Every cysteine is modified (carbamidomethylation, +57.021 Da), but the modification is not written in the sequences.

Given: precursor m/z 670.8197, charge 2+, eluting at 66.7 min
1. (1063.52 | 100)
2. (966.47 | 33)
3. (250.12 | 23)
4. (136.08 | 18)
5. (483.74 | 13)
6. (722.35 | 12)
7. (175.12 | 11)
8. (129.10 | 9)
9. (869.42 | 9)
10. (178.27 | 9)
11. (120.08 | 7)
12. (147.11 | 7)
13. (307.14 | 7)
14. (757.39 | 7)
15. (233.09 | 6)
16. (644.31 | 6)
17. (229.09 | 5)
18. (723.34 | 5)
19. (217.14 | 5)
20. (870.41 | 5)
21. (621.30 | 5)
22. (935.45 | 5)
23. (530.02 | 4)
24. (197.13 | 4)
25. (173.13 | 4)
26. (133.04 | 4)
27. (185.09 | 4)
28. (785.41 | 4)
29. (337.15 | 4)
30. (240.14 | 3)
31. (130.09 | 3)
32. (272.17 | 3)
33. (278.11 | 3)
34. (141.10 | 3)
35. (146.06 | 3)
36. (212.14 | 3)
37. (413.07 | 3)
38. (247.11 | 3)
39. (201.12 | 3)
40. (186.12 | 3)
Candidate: NYPPFTSNLCK [near certain]
Modified residues: only the fixed ones
Theoretical neutral mass: 1339.6231 Da
Precursor error: +1.3 ppm
Share of listed intensity explained: 71%
From protein: Uncharacterized protein (g.10036, A0A1B6GUL6)
Residues: 15-25
Precursor neutral mass: 1339.625 Da
Explained peaks:
120.08 → imm(F)
129.10 → y1-H2O
130.09 → y1-NH3
133.04 → imm(C(cam))
136.08 → imm(Y)
147.11 → y1
250.12 → a2
278.11 → b2
307.14 → y2
483.74 → y8++
621.30 → y5
644.31 → int PPFTSN
722.35 → y6
869.42 → y7
966.47 → y8
1063.52 → y9

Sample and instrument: Sample details: organism: Cuerna striata; material: spermatostyles (pooled from several males); extract: SDS-PAGE gel slice, in-gel tryptic digest; fraction: gel slice 3. The protein sample was treated with trypsin for digestion. Acquisition instrument: Orbitrap Fusion Lumos.